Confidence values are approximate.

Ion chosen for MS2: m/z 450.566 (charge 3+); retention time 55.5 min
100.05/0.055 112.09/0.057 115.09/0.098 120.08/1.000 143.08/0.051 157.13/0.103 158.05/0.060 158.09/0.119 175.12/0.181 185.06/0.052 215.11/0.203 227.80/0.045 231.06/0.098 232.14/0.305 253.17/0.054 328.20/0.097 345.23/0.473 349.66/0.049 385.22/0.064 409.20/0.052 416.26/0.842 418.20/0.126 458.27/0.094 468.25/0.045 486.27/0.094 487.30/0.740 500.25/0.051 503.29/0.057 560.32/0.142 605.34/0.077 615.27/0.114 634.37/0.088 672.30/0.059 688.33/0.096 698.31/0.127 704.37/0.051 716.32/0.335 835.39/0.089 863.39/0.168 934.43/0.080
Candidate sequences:
- N(deam)DLRDTFAALGR (near certain)
PTMs: deamidation on N1
Formula: C57H92N18O20
Calculated monoisotopic mass: 1348.6735 Da
Share of listed intensity explained: 86%
Bonds covered: 9 of 11
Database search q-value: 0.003
Organism: Mus musculus
Peak assignments: 112.09: Imm-R-NH3 | 115.09: int. AA-CO | 120.08: Imm-F | 143.08: int. AA | 158.09: y1-NH3 | 175.12: y1 | 215.11: y2-NH3 | 231.06: b2 | 232.14: y2 | 328.20: y3-NH3 | 345.23: y3 | 349.66: b6-H2O++ | 385.22: int. DLR | 416.26: y4 | 486.27: int. LRDT | 487.30: y5 | 500.25: b4 | 560.32: y10++ | 615.27: b5 | 634.37: y6 | 688.33: a6 | 698.31: b6-H2O | 716.32: b6 | 835.39: a7 | 863.39: b7 | 934.43: b8

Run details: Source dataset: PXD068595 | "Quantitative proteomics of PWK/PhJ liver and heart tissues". Organism(s): Mus musculus. The proteins were cleaved with trypsin. Setup: Orbitrap Exploris 480, HCD.